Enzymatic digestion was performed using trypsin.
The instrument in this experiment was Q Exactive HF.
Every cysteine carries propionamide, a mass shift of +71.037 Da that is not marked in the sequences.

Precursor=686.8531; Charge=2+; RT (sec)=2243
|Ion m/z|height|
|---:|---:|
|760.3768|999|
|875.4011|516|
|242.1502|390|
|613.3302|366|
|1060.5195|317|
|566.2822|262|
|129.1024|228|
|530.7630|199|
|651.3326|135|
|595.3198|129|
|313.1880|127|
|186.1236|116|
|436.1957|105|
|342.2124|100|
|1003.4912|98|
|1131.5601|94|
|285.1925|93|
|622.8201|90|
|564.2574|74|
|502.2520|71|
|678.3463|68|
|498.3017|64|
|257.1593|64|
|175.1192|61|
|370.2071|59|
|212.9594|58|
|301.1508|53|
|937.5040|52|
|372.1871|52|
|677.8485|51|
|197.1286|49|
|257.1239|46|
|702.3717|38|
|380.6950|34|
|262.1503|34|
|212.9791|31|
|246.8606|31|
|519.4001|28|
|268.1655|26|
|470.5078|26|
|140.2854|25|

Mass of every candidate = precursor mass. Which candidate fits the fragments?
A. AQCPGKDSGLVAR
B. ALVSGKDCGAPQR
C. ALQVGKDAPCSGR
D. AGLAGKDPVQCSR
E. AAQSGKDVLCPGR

The answer is AGLAGKDPVQCSR, option D.

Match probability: 99%
Annotation:
y1: 175.12
internal GK: 186.12
internal PV: 197.13
b3: 242.15
internal AGK: 257.16
y2: 262.15
a4: 285.19
internal GKD: 301.15
b4: 313.19
a5: 342.21
b5: 370.21
internal AGKD: 372.19
y6++: 380.70
y3: 436.20
b6: 498.30
y8++: 502.25
y9++: 530.76
y4: 564.26
y10++: 566.28
b7-H2O: 595.32
b7: 613.33
y11++: 622.82
y12++: 651.33
precursor-H2O++: 677.85
precursor-NH3++: 678.35
y6: 760.38
y7: 875.40
b10: 937.50
y8: 1003.49
y9: 1060.52
y10: 1131.56